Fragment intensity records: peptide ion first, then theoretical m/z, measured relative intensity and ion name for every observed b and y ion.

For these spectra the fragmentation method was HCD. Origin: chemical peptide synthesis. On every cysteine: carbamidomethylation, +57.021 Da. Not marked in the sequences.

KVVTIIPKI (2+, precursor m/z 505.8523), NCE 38
132.102 6 y1
228.171 8 b2
260.197 27 y2
327.239 8 b3
357.250 100 y3
428.287 6 b4
470.334 9 y4
541.371 20 b5
654.455 12 b6
684.465 3 y6
783.534 6 y7
882.602 2 y8

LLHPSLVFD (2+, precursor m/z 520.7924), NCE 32
134.045 28 y1
227.175 21 b2
281.113 89 y2
364.234 80 b3
380.739 2 b7²⁺
461.287 3 b4
548.319 10 b5
661.403 52 b6
760.472 100 b7
907.540 7 b8

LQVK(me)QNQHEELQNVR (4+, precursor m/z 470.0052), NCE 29
175.119 14 y1
242.150 15 b2
274.187 13 y2
388.230 51 y3
416.883 8 b10³⁺
495.778 11 b8²⁺
512.762 5 y8²⁺
512.934 3 y12³⁺
516.289 23 y4
545.957 45 y13³⁺
560.299 23 b9²⁺
588.643 34 y14³⁺
624.820 100 b10²⁺
629.373 9 y5
681.362 23 b11²⁺
697.842 2 y11²⁺
745.392 5 b12²⁺
758.416 11 y6
853.489 5 b7
887.458 8 y7

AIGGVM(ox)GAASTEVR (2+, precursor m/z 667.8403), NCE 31
175.119 19 y1
185.128 17 b2
242.150 5 b3
274.187 18 y2
299.171 18 b4
398.240 7 b5
403.230 5 y3
469.224 27 y9²⁺
504.278 9 y4
518.758 9 y10²⁺
545.275 3 b6
547.269 2 y11²⁺
575.780 12 y12²⁺
591.310 33 y5
632.322 6 y13²⁺
662.347 55 y6
673.334 3 b8
733.384 20 y7
790.405 100 y8
937.441 54 y9
1036.509 5 y10
1093.531 7 y11
1150.552 27 y12

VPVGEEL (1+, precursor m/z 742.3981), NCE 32
132.102 3 y1
197.128 100 b2
261.145 11 y2
296.197 26 b3
353.218 22 b4
447.209 7 y4
482.261 36 b5
546.277 5 y5
611.304 30 b6
643.330 100 y6

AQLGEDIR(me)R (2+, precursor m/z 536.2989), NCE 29
175.119 43 y1
200.103 100 b2
287.177 15 y4²⁺
313.187 17 b3
351.698 2 y5²⁺
380.209 11 y6²⁺
436.751 38 y7²⁺
458.320 47 y3
500.780 19 y8²⁺
573.347 11 y4
614.278 16 b6
702.389 2 y5
759.411 22 y6
872.495 25 y7
897.479 30 b8